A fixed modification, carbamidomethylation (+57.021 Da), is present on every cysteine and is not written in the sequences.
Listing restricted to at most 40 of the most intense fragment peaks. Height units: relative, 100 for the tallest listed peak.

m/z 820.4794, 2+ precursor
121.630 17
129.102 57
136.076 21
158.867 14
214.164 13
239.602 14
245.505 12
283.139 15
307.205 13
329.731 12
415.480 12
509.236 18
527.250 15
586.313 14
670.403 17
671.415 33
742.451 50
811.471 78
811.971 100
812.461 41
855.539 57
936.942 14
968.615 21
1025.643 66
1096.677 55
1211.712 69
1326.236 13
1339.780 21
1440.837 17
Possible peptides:
- QATKDAGLIAGLNVLR (confidence 99%)
Mods: none; Chemical formula: C71H126N22O22; Monoisotopic mass: 1638.9417 Da; Mass error: +1.5 ppm; Protein: Endoplasmic reticulum chaperone BIP (ASPBRDRAFT_54786, A0A1L9UND1); Position in protein: 154-169; Precursor neutral mass: 1638.944 Da
Peak assignments:
283.139: b3-H2O
527.250: b5-NH3
670.403: y13(2+)
671.415: y6
742.451: y7
811.471: precursor-H2O(2+)
811.971: precursor-NH3(2+)
855.539: y8
968.615: y9
1025.643: y10
1096.677: y11
1211.712: y12
1339.780: y13
1440.837: y14

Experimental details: Material from Aspergillus brasiliensis CBS 101740 was analysed. Shotgun proteomics compared Aspergillus brasiliensis conidia exposed to a high-fluence pulsed-light treatment (xenon lamp) with untreated conidia, to assess molecular alterations such as oxidative damage. Four biological replicates per condition, label-free. Experimental condition: strain: CBS 101740; material: conidia; treatment: untreated control; dose: 0 J/cm2. Enzymatic digestion was performed using trypsin. Tandem mass spectra were obtained on Q Exactive HF.